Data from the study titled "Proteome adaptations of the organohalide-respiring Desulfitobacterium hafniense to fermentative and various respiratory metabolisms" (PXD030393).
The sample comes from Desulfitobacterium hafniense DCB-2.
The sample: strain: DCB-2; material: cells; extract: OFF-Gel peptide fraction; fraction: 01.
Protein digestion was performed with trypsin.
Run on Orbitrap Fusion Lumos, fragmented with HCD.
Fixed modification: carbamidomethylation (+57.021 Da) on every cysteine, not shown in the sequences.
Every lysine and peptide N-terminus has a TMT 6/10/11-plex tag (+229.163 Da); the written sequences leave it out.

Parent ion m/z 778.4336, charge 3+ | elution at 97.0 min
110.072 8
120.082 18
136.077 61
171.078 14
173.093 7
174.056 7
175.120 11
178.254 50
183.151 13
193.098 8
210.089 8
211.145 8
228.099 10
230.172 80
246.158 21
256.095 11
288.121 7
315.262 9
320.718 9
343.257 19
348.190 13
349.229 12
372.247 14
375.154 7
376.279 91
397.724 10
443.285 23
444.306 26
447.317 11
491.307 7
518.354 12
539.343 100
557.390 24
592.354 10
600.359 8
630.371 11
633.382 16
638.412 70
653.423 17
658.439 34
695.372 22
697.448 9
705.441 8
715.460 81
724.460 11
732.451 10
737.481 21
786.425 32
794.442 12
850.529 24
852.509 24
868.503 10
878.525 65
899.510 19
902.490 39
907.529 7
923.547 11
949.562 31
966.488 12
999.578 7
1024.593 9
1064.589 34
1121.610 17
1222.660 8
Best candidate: ITITGYAN[Deamidated]GTSTADVVYK, near certain, 99%
Elemental formula: C99[13C]8H171N21[15N]2O34
Error: +9.5 ppm
Bonds covered: 17 of 17
Protein: Prepilin-type N-terminal cleavage/methylation domain-containing protein (Dhaf_3556, B8FQB3)
Protein's organism: Desulfitobacterium hafniense
Stretches of unproven order: none
Annotation: 376.279 y1; 539.343 y2; 638.412 y3; 737.481 y4; 852.509 y5; 923.547 y6; 1024.593 y7; 343.257 b1; 444.306 b2; 557.390 b3; 658.439 b4; 715.460 b5; 878.525 b6; 949.562 b7; 1064.589 b8; 1121.610 b9; 1222.660 b10; 697.448 b5-H2O; 315.262 a1; 850.529 a6; 173.093 internal TA; 288.121 internal TAD; 375.154 internal STAD; 136.077 imm Y; 230.172 tag ion